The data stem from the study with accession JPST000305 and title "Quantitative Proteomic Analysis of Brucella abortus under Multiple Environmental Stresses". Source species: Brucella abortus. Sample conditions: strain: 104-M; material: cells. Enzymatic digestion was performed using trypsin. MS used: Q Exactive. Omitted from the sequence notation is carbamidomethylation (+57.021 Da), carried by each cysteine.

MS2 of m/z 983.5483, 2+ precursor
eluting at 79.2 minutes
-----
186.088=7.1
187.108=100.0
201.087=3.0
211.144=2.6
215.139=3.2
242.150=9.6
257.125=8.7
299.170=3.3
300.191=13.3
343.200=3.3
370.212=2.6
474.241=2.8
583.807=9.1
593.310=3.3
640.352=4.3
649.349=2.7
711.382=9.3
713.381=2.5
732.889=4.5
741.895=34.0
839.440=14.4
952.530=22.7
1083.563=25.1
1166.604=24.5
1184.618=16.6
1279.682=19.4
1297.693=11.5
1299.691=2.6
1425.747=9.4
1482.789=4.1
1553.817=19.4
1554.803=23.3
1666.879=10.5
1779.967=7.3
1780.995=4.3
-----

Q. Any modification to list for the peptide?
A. No.

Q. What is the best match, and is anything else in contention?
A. AEIFLHQLMTLQGAILPA
Conf.: 99%
Also possible: none

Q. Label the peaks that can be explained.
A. QG internal 186.088; y2 187.108; b2 201.087; LP internal 211.144; TL internal 215.139; QL internal 242.150; QGA internal 257.125; LQG internal 299.170; y3 300.191; b10-H2O²⁺ 583.807; b11-H2O²⁺ 640.352; b11²⁺ 649.349; b6 711.382; b12²⁺ 713.381; b13-H2O²⁺ 732.889; b13²⁺ 741.895; b7 839.440; b8 952.530; b9 1083.563; b10-H2O 1166.604; b10 1184.618; b11-H2O 1279.682; b11 1297.693; b12 1425.747; b13 1482.789; b14 1553.817; b15 1666.879; b16 1779.967